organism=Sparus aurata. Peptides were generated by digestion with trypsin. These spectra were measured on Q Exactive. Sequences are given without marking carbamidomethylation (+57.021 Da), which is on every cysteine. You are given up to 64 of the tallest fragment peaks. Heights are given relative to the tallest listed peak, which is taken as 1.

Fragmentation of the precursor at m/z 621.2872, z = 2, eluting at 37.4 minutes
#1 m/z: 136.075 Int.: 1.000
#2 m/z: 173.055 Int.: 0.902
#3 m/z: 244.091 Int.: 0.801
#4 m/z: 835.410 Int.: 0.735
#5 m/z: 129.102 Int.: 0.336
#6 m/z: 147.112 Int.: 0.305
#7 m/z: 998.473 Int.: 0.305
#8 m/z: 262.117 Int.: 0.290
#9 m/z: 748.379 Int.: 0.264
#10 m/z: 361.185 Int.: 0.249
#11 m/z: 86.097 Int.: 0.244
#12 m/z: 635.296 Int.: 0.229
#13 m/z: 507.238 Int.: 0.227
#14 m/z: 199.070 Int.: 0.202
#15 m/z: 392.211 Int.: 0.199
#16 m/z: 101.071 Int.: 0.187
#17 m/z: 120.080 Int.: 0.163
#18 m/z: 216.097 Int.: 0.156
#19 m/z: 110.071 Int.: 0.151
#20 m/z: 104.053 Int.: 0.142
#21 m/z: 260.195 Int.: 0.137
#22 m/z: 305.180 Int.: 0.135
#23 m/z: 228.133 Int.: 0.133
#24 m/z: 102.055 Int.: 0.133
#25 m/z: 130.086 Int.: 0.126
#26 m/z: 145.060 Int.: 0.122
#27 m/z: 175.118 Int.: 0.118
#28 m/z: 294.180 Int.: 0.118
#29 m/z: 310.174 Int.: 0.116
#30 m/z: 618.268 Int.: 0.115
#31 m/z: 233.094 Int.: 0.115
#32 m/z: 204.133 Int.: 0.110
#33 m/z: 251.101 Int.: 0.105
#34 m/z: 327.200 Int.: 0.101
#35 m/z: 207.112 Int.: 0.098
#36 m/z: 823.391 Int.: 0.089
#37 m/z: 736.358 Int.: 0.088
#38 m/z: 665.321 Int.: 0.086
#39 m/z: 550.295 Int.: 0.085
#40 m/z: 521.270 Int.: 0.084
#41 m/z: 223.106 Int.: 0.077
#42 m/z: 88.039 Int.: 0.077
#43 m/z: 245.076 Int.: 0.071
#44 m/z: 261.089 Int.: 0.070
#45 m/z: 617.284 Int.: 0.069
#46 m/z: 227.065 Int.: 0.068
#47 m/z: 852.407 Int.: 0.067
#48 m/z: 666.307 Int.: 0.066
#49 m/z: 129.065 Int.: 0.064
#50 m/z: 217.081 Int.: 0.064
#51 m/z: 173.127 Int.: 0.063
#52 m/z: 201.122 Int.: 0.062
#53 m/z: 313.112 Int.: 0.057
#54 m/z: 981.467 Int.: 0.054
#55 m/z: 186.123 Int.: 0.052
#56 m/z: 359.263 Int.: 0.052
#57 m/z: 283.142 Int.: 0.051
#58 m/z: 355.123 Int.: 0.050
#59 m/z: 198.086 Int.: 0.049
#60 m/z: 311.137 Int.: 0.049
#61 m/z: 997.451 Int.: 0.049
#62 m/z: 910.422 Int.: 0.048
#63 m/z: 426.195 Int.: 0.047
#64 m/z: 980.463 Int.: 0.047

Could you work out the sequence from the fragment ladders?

Precursor: m/z 621.2872; charge: 2+; neutral mass: 1240.560 Da.

y series, C-terminal residue first, counted from water plus a proton (19.018):
y1 147.112: +128.094 = K
y2 204.133: +57.021 = G
y3 305.180: +101.047 = T
y4 392.211: +87.031 = S
y5 507.238: +115.027 = D
y6 635.296: +128.058 = Q
y7 748.379: +113.083 = L/I
y8 835.410: +87.031 = S
y9 998.473: +163.063 = Y
From the final y ion to the full peptide (MH+): 243.09 = tentatively D + Q, or E + N, or G + W, order unknown

b ions, from the N-terminus, starting at a proton (1.007):
b2 173.055: +172.048 = tentatively D + G, order unknown
b3 244.091: +71.036 = A

Partial sequence: {172.048}AYSLQDSTGK. Each L may be isoleucine.

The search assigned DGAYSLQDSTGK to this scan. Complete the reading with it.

Gap 172.048 -> DG (172.048)
Peptide mass: 1240.557 Da (calculated).

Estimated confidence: 99%
What each peak is: immonium L/I at 86.10, a1+ at 88.04, immonium Q at 101.07, internal GA at 129.07, y1-H2O+ at 129.10, y1-NH3+ at 130.09, immonium Y at 136.08, a2+ at 145.06, y1+ at 147.11, b2+ at 173.06, internal SL-CO at 173.13, y2-H2O+ at 186.12, internal SL at 201.12, y2+ at 204.13, a3+ at 216.10, internal YS-CO at 223.11, b3+ at 244.09, internal YS at 251.10, y3+ at 305.18, y4+ at 392.21, y5+ at 507.24, y6-H2O+ at 617.28, y6-NH3+ at 618.27, y6+ at 635.30, y7+ at 748.38, y8+ at 835.41, y9-H2O+ at 980.46, y9-H2O+ isotope at 981.47, y9+ at 998.47